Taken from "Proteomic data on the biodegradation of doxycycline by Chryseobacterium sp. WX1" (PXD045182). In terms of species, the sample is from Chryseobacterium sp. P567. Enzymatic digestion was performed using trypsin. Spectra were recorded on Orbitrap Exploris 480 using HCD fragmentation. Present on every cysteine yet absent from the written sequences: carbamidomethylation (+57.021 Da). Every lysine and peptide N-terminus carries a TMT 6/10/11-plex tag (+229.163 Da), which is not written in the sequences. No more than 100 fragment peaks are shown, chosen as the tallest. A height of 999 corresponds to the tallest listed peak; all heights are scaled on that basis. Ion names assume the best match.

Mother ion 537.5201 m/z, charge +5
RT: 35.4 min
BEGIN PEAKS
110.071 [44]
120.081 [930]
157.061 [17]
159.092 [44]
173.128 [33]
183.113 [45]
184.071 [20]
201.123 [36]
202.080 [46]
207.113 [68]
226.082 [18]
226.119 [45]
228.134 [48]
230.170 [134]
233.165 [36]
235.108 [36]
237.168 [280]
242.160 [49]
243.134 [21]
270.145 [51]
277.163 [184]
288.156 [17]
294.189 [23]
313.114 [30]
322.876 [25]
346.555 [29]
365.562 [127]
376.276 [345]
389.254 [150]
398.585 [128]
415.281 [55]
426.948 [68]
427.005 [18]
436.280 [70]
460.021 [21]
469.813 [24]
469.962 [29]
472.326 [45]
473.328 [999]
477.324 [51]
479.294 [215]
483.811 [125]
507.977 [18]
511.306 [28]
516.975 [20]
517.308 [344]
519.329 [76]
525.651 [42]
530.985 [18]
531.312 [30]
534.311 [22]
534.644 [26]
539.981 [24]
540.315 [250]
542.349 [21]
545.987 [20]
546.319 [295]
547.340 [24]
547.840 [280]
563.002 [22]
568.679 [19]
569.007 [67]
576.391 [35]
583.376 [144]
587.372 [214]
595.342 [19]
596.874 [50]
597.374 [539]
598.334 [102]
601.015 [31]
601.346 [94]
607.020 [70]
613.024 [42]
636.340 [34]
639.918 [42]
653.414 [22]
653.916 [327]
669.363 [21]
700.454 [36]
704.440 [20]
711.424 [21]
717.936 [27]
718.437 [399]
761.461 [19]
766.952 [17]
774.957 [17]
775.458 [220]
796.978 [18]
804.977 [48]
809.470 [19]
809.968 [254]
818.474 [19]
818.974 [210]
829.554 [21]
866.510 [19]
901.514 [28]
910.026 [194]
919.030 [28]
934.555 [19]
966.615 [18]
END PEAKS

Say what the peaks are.
| m/z | ion |
|---|---|
| 376.276 | y1 |
| 473.328 | y2 |
| 237.168 | y2++ |
| 587.372 | y3 |
| 294.189 | y3++ |
| 700.454 | y4 |
| 934.555 | y6 |
| 829.554 | b3 |
| 415.281 | b3++ |
| 966.615 | b4 |
| 483.811 | b4++ |
| 322.876 | b4+++ |
| 519.329 | b5++ |
| 346.555 | b5+++ |
| 547.840 | b6++ |
| 365.562 | b6+++ |
| 597.374 | b7++ |
| 398.585 | b7+++ |
| 653.916 | b8++ |
| 436.280 | b8+++ |
| 718.437 | b9++ |
| 479.294 | b9+++ |
| 775.458 | b10++ |
| 517.308 | b10+++ |
| 818.974 | b11++ |
| 546.319 | b11+++ |
| 919.030 | b13++ |
| 613.024 | b13+++ |
| 766.952 | b10-NH3++ |
| 809.968 | b11-H2O++ |
| 866.510 | b12-H2O++ |
| 910.026 | b13-H2O++ |
| 173.128 | int SI-CO |
| 183.113 | int SI-H2O |
| 201.123 | int SI |
| 207.113 | int SF-CO |
| 228.134 | int LN |
| 235.108 | int SF |
| 243.134 | int LE |
| 270.145 | int SIS-H2O |
| 288.156 | int SIS |
| 110.071 | imm. H |
| 120.081 | imm. F |
| 230.170 | cleaved tag |

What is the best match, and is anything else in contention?
KLEHAGVIENSISFLNPK (confidence 99%)

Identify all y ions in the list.
y1, y2, y3, y4 and y6.

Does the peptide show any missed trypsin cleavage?
Number missed: 1, directly after K1.

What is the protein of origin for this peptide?
Transcriptional regulator (AOB46_07090, A0A0N0ZWS4, Chryseobacterium indologenes), residues 50 to 67 (not unique: other genes encoding it, 1).